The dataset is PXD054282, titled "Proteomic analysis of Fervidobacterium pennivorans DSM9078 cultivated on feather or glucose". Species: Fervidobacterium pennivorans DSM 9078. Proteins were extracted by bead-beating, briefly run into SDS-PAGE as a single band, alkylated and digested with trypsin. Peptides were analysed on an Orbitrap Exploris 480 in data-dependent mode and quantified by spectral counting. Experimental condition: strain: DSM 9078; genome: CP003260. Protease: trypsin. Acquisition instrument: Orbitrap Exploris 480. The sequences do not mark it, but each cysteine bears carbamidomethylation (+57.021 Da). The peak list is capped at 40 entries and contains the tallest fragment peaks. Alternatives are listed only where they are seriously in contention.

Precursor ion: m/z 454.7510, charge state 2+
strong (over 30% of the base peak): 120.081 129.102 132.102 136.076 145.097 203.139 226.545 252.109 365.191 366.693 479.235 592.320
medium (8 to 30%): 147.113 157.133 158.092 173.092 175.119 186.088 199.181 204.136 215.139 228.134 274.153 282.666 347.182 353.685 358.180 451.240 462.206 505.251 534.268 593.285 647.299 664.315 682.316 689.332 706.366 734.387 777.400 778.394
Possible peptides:
- INHNINAL (0.99)
Backbone bonds with an ion: 6 of 7
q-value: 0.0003
From protein: Flagellin (Ferpe_1849, H9UEF6)
Observed mass: 907.487 Da
Stretches of unproven order: I1-N2
Peaks accounted for:
mz,ion
132.102,y(1)
479.235,b(4)
203.139,y(2)
592.320,b(5)
365.191,b(3)
706.366,b(6)
462.206,b(4)-NH3
228.134,b(2)
451.240,a(4)
689.332,b(6)-NH3
777.400,b(7)
353.685,b(6)++
347.182,b(3)-H2O